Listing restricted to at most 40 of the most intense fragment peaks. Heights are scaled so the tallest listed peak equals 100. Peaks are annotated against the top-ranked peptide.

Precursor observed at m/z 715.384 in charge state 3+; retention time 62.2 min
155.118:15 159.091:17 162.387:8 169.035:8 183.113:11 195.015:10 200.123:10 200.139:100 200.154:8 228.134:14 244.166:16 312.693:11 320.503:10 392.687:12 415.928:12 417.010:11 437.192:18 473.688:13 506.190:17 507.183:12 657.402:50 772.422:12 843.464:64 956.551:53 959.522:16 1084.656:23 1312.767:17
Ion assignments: 657.40 -> y6 | 772.42 -> y7 | 843.46 -> y8 | 956.55 -> y9 | 1084.66 -> y10 | 1312.77 -> y12 | 228.13 -> b2 | 200.14 -> a2 | 506.19 -> int. DFQD
Sequences that fit:
* NIDFQDVLDKLADQGIAIR (0.90)
Modified residues: none
Bonds covered: 7 of 18
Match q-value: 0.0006
Protein match: RNA-splicing ligase RtcB homolog (LOC106593674, A0ABM3EFZ5)

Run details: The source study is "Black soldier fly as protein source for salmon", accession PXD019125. The sample under study is from Salmo salar. The proteins had been digested by trypsin. Fragmentation by HCD; spectra measured on Q Exactive.